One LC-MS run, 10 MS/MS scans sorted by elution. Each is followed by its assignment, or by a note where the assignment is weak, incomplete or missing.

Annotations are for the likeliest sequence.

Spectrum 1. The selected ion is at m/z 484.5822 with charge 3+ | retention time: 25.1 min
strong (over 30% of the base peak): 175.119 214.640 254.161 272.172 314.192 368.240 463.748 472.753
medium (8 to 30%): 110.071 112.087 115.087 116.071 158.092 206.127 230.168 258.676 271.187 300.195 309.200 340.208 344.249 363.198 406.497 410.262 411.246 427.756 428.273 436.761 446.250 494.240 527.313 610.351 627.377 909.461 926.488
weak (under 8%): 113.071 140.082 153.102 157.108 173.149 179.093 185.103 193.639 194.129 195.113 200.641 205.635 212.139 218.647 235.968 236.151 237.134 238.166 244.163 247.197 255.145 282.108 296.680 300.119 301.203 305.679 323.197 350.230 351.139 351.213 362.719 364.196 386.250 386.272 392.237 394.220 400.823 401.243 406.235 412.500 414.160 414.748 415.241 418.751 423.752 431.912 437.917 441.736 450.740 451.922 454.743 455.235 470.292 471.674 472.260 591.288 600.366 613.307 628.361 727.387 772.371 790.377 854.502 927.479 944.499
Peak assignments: y3(2+) (214.640), y1 (175.119), y2-NH3 (314.192), b7-H3PO4(2+) (463.748), internal PR (254.161), y3 (428.273), y3-NH3 (411.246), b7-H3PO4 (926.488), b4-H3PO4 (627.377), immonium R-NH3 (112.087), y3-H2O (410.262), y1-NH3 (158.092), b3-NH3 (527.313), y3-NH3(2+) (206.127), parent-H3PO4(3+) (451.922), y1-H2O (157.108), y6(2+) (364.196), internal PSD (300.119), b1 (386.272), b1(2+) (193.639), b2-NH3 (470.292), b5-H3PO4(2+) (362.719), b6-H3PO4(2+) (406.235), y6 (727.387), b2(2+) (244.163), y5-NH3 (613.307), internal PSD-H2O (282.108)
Peptide call: [+229.1629]-RTGT[+79.9663]PSDPRR
Match confidence: very strong

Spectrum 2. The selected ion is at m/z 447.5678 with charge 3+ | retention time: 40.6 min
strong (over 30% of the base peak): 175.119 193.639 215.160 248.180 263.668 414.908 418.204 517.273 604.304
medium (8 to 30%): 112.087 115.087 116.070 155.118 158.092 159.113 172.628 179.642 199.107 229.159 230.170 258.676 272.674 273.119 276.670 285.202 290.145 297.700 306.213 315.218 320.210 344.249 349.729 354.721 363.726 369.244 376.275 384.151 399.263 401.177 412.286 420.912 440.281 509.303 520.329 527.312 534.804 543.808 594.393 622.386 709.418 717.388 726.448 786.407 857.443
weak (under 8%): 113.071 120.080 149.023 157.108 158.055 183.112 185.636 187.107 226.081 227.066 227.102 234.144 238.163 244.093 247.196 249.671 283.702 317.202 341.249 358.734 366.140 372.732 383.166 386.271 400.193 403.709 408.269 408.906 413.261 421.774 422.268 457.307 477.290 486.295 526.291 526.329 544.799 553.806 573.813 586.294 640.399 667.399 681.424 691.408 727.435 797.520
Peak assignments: y1 (175.119), b3-H3PO4(2+) (263.668), b1(2+) (193.639), y5 (604.304), y3 (418.204), parent-H3PO4(3+) (414.908), y4 (517.273), intact tag (230.170), y1-NH3 (158.092), b5-H3PO4(2+) (363.726), immonium R-NH3 (112.087), y3-NH3 (401.177), internal SV-CO (159.113), b2-NH3 (440.281), y6 (717.388), y2 (290.145), y2-NH3 (273.119), b4-H3PO4(2+) (320.210), b8-H3PO4(2+) (534.804), y7-H3PO4 (786.407), b2(2+) (229.159), y8-H3PO4 (857.443), b5-H3PO4 (726.448), internal QD (244.093), b7-H3PO4(2+) (477.290), b5-H2O(2+) (403.709), y5-H2O (586.294), b6-H3PO4(2+) (413.261), internal SV (187.107), b1 (386.271), y1-H2O (157.108), b3-H3PO4 (526.329), b2 (457.307), y3-H2O (400.193)
Peptide call: [+229.1629]-RAS[+79.9663]LSVQDR
Match confidence: very strong

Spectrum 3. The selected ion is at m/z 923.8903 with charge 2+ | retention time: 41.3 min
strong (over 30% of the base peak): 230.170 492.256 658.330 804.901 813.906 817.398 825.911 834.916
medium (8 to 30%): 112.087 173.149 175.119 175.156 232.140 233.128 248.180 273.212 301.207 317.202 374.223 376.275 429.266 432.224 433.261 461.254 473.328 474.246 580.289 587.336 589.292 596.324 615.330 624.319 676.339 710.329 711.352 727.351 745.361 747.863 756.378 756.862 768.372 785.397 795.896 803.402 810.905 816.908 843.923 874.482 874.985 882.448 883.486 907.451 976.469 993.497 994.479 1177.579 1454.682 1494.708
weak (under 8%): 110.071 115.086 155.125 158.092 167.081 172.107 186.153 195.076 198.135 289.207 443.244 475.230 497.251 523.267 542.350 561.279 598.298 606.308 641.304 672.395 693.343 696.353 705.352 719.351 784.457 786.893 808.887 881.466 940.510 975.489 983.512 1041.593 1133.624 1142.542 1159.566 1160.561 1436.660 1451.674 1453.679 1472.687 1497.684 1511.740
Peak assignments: intact tag (230.170), y4 (492.256), y6-H3PO4 (658.330), y1 (175.119), b8-H3PO4 (993.497), b1 (317.202), b3 (461.254), immonium R-NH3 (112.087), a4 (596.324), b4 (624.319), y4-H2O (474.246), a3 (433.261), b2 (374.223), b5 (711.352), b6 (768.372), y2 (232.140), b7-NH3 (907.451), a1 (289.207), y4-NH3 (475.230), b8-H3PO4(2+) (497.251), y5-H3PO4 (561.279), y1-NH3 (158.092), b5-H2O (693.343), b4-H2O (606.308), b3-H2O (443.244)
Peptide call: [+229.1629]-SGSYSGRS[+79.9663]PS[+79.9663]PYGR
Match confidence: very strong

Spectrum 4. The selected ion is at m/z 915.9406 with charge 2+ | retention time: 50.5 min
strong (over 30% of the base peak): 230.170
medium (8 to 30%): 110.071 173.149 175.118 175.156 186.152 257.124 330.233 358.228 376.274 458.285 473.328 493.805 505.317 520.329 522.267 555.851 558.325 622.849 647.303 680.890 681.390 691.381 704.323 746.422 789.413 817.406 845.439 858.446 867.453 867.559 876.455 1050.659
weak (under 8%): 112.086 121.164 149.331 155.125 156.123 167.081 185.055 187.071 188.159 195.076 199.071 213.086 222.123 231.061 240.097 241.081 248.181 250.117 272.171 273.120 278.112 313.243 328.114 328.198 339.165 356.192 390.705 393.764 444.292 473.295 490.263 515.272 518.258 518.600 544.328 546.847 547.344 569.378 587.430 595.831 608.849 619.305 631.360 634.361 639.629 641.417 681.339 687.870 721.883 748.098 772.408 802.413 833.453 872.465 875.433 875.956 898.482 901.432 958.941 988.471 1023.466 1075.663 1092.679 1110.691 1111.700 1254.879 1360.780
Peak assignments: intact tag (230.170), y1 (376.274), b1 (358.228), b4 (704.323), y3 (520.329), y5 (746.422), a5 (789.413), b5 (817.406), b3 (647.303), a1 (330.233), a3 (619.305), b2 (518.258), y6 (833.453), a2 (490.263), y4-H2O (631.360)
Peptide call: [+229.1629]-QC[+57.0215]EGIT[+79.9663]SPEGSK[+229.1629]
Match confidence: moderate
Runners-up: [+229.1629]-QC[+57.0215]EGITS[+79.9663]PEGSK[+229.1629] (very weak)
The peaks do not settle the modification site.

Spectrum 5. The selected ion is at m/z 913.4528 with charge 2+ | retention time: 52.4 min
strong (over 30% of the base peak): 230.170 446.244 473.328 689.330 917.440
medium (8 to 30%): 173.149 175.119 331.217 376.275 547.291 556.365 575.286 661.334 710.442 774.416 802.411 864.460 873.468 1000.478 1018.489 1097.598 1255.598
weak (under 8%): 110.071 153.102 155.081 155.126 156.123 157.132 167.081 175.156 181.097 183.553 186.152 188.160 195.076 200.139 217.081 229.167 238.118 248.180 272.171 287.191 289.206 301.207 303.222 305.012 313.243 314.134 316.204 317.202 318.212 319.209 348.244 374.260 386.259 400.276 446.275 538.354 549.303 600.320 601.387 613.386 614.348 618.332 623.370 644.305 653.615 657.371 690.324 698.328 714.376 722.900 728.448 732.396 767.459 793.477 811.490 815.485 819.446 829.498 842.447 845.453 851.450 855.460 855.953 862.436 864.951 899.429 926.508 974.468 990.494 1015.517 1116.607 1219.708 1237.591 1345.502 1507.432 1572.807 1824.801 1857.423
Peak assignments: y2 (473.328), intact tag (230.170), b6 (917.440), b4 (689.330), b2 (446.244), y1 (376.275), b3 (575.286), y3-H3PO4 (556.365), y5-H3PO4 (710.442), b1 (331.217), b5 (802.411), a5 (774.416), b7 (1018.489), b10-H3PO4 (1255.598), parent-H3PO4(2+) (864.460), b7-H2O (1000.478), a4 (661.334), a3 (547.291), a1 (303.222), y4-H3PO4 (613.386), y6-H3PO4 (811.490), b6-H2O (899.429), a7 (990.494), internal DTP (314.134), internal DT (217.081), y7-H3PO4 (926.508), internal PG (155.081)
Peptide call: [+229.1629]-TDENIDTPGT[+79.9663]PK[+229.1629]
Match confidence: very strong

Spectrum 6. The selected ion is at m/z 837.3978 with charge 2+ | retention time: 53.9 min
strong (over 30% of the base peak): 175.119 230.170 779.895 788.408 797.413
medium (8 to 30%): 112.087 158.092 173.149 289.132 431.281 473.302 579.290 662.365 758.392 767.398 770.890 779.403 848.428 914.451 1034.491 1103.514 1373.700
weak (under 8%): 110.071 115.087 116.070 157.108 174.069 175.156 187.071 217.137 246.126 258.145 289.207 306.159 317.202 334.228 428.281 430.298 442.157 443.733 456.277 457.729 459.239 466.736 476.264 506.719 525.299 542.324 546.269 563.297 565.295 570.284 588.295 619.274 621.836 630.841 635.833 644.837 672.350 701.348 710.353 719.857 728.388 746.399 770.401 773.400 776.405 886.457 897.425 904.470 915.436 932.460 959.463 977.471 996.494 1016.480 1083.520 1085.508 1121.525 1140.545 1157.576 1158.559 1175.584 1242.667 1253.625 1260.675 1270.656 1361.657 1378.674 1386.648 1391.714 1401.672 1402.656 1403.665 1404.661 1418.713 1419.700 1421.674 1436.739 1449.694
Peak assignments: parent-H3PO4(2+) (788.408), y1 (175.119), intact tag (230.170), y11-H3PO4 (1103.514), y10 (1034.491), y8 (848.428), y6 (662.365), b10-H3PO4(2+) (579.290), y2-NH3 (289.132), y1-NH3 (158.092), immonium R-NH3 (112.087), b2 (473.302), b7-H3PO4 (914.451), y4 (476.264), b2-NH3 (456.277), b3-H3PO4 (542.324), b1 (317.202), y7-H2O (773.400), y5 (563.297), b10-H3PO4 (1157.576), y2 (306.159), b7-H3PO4(2+) (457.729), b5-H3PO4 (728.388), internal SGL (258.145), a1 (289.207), y9-H2O (959.463), b11-H3PO4(2+) (635.833), y4-NH3 (459.239), y1-H2O (157.108), internal GE (187.071), b11-H3PO4 (1270.656), b12-H3PO4(2+) (701.348), b10-H2O(2+) (619.274), y9 (977.471), y5-NH3 (546.269), b7(2+) (506.719), y10-H2O (1016.480)
Peptide call: [+229.1629]-SRS[+79.9663]GEGEVSGLMR
Match confidence: very strong

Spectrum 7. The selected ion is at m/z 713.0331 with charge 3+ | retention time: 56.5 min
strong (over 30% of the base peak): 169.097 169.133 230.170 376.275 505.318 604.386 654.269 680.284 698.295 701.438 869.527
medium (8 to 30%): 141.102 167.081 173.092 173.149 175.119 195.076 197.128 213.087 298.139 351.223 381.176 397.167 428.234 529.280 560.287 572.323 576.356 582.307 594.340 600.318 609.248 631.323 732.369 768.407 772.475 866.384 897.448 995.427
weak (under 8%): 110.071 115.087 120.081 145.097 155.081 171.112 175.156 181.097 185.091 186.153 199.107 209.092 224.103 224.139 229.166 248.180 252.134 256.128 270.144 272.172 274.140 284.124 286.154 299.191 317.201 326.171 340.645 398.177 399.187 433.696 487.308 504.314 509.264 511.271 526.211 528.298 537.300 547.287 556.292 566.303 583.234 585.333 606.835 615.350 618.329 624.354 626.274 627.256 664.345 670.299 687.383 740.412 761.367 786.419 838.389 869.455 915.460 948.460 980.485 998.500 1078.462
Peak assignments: y4 (701.438), y2 (505.318), intact tag (230.170), b4 (698.295), y1 (376.275), b4-H2O (680.284), y6 (869.527), internal AP (169.097), internal PV-CO (169.133), y3 (604.386), b4-H3PO4 (600.318), y4(2+) (351.223), b3-H2O (609.248), internal AP-CO (141.102), b6 (866.384), internal PAE (298.139), y5 (772.475), b3-H3PO4 (529.280), internal PV (197.128), b6-H3PO4 (768.407), b7-H3PO4 (897.448), internal TA (173.092), b7 (995.427), b1 (397.167), b2-H3PO4 (428.234), b3 (627.256), internal TP (199.107), y2-H2O (487.308), internal TAP (270.144), b8-H2O (1078.462), internal TA-CO (145.097), b2 (526.211), a4 (670.299), internal TP-H2O (181.097), internal ETAP (399.187), internal TA-H2O (155.081), internal TAP-H2O (252.134), b8-H3PO4 (998.500), internal PVE (326.171), internal TP-CO (171.112), internal TAT (274.140), a6 (838.389), internal TAT-H2O (256.128)
Peptide call: [+229.1629]-S[+79.9663]ETAPAETATPAPVEK[+229.1629]
Match confidence: very strong

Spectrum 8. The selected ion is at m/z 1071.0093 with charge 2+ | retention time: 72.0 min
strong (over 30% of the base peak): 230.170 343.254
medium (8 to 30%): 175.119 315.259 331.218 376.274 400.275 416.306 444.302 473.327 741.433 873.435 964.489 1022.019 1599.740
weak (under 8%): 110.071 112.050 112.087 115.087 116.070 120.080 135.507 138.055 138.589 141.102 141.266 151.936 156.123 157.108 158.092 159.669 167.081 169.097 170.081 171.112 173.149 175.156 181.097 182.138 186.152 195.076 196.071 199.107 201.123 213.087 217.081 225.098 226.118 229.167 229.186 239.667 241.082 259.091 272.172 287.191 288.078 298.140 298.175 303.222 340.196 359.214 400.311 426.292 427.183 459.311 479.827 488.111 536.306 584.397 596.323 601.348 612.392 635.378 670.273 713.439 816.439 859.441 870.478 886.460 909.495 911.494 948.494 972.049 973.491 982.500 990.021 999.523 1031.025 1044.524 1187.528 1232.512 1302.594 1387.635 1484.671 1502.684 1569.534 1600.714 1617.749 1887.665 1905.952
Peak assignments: intact tag (230.170), b1 (343.254), b2 (444.302), a1 (315.259), a2 (416.306), b5 (741.433), b15-H3PO4(2+) (964.489), b13(2+) (873.435), y14-H3PO4 (1599.740), parent-H3PO4(2+) (1022.019), b4 (612.392), b6 (870.478), y3-H3PO4 (298.175), immonium R-NH3 (112.087), immonium F (120.080), y7-H3PO4 (816.439), internal PAEE (427.183), b7 (999.523), b2-H2O (426.292), y13-H3PO4 (1502.684), internal PAE (298.140), y11-H3PO4 (1302.594), y9-H3PO4 (1044.524), a5 (713.439), y1 (116.070), a4 (584.397)
Peptide call: [+229.1629]-LTPAEEENNSFQRLS[+79.9663]P
Match confidence: very strong

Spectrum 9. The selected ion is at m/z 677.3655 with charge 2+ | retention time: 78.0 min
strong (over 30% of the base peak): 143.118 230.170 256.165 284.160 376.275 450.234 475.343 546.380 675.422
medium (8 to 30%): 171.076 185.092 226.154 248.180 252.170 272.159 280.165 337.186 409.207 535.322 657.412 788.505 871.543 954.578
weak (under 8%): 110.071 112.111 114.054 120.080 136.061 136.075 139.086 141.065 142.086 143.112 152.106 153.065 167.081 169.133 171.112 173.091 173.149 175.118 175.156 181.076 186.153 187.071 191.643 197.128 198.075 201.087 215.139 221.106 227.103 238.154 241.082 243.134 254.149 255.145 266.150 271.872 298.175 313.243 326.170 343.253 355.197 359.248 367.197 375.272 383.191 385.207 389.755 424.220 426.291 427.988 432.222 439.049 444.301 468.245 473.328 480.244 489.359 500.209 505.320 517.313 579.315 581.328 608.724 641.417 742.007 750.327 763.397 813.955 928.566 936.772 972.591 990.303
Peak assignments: y1 (376.275), y4 (675.422), b3 (284.160), a3 (256.165), y3 (546.380), y2 (475.343), intact tag (230.170), internal GI-CO (143.118), y4-H2O (657.412), y6-H3PO4 (871.543), y5 (788.505), internal GIT (272.159), b2 (171.076), b4 (385.207), internal IT-H2O (197.128), internal GIT-H2O (254.149), internal GI (171.112), b1 (114.054), internal IT (215.139), b6-H3PO4 (581.328), b5-H3PO4 (468.245), internal IE (243.134), b4-H2O (367.197), y1-NH3 (359.248), internal EA (201.087), internal EA-CO (173.091), b3-H2O (266.150), y7-H3PO4 (972.591), b2-H2O (153.065)
Peptide call: [+42.0106]-AGITT[+79.9663]IEAVK[+229.1629]
Match confidence: very strong

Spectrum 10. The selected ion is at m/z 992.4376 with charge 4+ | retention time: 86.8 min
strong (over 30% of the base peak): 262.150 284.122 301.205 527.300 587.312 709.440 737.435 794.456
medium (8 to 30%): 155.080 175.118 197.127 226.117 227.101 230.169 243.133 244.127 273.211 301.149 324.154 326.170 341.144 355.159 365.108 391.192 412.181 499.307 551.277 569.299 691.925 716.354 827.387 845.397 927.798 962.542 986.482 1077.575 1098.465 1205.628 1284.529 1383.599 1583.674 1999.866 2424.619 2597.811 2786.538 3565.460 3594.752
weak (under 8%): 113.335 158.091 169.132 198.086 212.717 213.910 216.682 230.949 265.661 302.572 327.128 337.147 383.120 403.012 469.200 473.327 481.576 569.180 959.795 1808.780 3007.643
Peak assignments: y5 (587.312), b5 (737.435), b6 (794.456), b3 (527.300), b1 (301.205), internal PAD (284.122), y2 (262.150), a5 (709.440), internal PEQ (355.159), intact tag (230.169), internal PE (227.101), y6 (716.354), y3 (391.192), y7 (845.397), internal GPAD (341.144), internal PADQ (412.181), internal GP (155.080), b9 (1077.575), y1 (175.118), a3 (499.307), b10 (1205.628), a1 (273.211), internal EL (243.133), internal PEP (324.154), internal EPV (326.170), internal PV (197.127), internal PLGPAD (551.277), b8 (962.542), y7-H2O (827.387), y5-H2O (569.299), internal GPA (226.117), y1-NH3 (158.091), internal PEQ-H2O (337.147), internal PV-CO (169.132)
Peptide call: [+229.1629]-APEPLGPADQSELGPEQLEAEVGES[+79.9663]S[+79.9663]DEEPVESR
Match confidence: weak
Runners-up: [+229.1629]-APEPLGPADQS[+79.9663]ELGPEQLEAEVGESS[+79.9663]DEEPVESR (very weak); [+229.1629]-APEPLGPADQS[+79.9663]ELGPEQLEAEVGES[+79.9663]SDEEPVESR (very weak)
The peaks do not settle the modification site.

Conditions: The biological source of the sample is Homo sapiens. The protease here was trypsin. Instrument of acquisition: Q Exactive.